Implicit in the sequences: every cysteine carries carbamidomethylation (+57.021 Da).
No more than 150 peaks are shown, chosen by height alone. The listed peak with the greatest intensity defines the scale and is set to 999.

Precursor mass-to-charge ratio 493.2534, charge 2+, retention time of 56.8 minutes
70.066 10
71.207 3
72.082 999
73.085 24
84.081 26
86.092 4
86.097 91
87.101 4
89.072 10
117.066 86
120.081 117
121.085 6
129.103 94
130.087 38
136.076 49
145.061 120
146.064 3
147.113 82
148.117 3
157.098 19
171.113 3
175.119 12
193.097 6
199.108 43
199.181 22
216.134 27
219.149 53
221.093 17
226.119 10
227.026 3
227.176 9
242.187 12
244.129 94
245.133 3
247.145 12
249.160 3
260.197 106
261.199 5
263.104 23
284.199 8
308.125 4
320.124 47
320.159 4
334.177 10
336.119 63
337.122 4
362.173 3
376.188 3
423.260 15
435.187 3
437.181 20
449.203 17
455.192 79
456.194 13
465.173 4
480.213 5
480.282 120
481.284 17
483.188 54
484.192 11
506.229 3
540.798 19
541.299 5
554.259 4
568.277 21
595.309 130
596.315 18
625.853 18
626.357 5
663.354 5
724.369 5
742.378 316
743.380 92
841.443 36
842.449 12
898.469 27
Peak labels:
ion	m/z
immonium V	72.082
immonium V+i	73.085
immonium K-NH3	84.081
immonium L/I	86.097
immonium L/I+i	87.101
a2	117.066
immonium F	120.081
immonium F+i	121.085
y1-H2O	129.103
y1-NH3	130.087
immonium Y	136.076
b2	145.061
b2+i	146.064
y1	147.113
y1+i	148.117
internal GV	157.098
internal GY-CO	193.097
a3	216.134
internal VF-CO	219.149
internal GY	221.093
b3-H2O	226.119
y2-H2O	242.187
b3	244.129
b3+i	245.133
internal VF	247.145
y2	260.197
y2+i	261.199
internal FD	263.104
internal FDG	320.124
internal GYI	334.177
internal DGY	336.119
internal DGY+i	337.122
internal VFD	362.173
y3	423.260
internal DGYI	449.203
y4	480.282
y4+i	481.284
internal FDGY	483.188
internal FDGY+i	484.192
b5	506.229
y5	595.309
y5+i	596.315
y6-H2O	724.369
y6	742.378
y6+i	743.380
y7	841.443
y7+i	842.449
y8	898.469
Top hit: SGVFDGYIK
Confidence in the match: 0.99
Modified residues: none; Calculated monoisotopic mass: 984.4916 Da; Intensity explained: 90%; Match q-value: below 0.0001; From protein: D-3-phosphoglycerate dehydrogenase (Pden_0814, A1B082); Location: 407-415; Precursor neutral mass: 984.492 Da

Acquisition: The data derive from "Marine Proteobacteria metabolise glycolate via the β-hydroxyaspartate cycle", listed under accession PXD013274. The sample originates from Paracoccus denitrificans PD1222. The study asks how marine Proteobacteria assimilate glyoxylate derived from glycolate, and proposes the β-hydroxyaspartate cycle. The proteome of Paracoccus denitrificans grown on glycolate was compared with growth on succinate, with four replicate cultures per carbon source. Sample details: strain: PD1222; material: cells; time: mid-exponential phase; extract: SDS lysate, tryptic peptides (SP3). The protein sample was treated with trypsin for digestion. Analysis was carried out on Q Exactive.